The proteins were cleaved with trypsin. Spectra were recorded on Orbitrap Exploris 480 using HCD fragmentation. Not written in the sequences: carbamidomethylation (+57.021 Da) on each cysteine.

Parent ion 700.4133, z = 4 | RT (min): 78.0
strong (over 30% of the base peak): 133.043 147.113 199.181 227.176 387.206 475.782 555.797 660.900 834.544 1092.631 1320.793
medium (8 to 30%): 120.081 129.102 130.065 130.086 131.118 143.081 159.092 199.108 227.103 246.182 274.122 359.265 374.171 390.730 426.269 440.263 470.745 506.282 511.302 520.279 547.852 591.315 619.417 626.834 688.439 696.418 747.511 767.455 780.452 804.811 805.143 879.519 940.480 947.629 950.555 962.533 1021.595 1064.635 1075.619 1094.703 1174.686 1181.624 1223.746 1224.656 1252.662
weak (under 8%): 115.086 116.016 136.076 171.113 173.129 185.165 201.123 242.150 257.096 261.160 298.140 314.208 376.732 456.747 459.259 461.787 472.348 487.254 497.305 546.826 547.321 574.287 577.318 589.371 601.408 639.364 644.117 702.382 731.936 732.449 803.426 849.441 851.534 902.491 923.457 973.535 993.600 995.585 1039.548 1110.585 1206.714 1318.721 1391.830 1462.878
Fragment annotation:
  147.113 y1 +K
  246.182 y2 +V
  359.265 y3 +L
  472.348 y4 +I
  619.417 y5 +F
  747.511 y6 +K
  834.544 y7 +S
  947.629 y8 +L
  1094.703 y9 +F
  547.852 y9^2
  1223.746 y10 +E
  1320.793 y11 +P
  660.900 y11^2
  1391.830 y12 +A
  696.418 y12^2
  1462.878 y13 +A
  731.936 y13^2
  767.455 y14^2 +A
  1206.714 y22^2
  804.811 y22^3
  227.176 b2 +IL
  387.206 b3 +C
  129.102 y1-H2O
  130.086 y1-NH3
  199.181 a2
  115.086 int(AA-CO)
  143.081 int(AA)
  171.113 int(GL)
  173.129 int(LS-CO)
  199.108 int(PE-CO)
  201.123 int(LS)
  227.103 int(PE)
  242.150 int(VAA)
  261.160 int(FL)
  274.122 int(LC)
  298.140 int(APE)
  374.171 int(PEF)
  487.254 int(PEFL)
  574.287 int(PEFLS)
  702.382 int(PEFLSK)
  120.081 imm F
  133.043 imm C(cam)
  159.092 imm W
  805.143 y22^3+i
Putative peptide: ILCPGLRLGWVAAAPEFLSKFILVK (high, 90%)
Formula: C135H216N32O30S; Calculated mass: 2797.6081 Da; Precursor mass error: +5.7 ppm; Matched intensity: 59%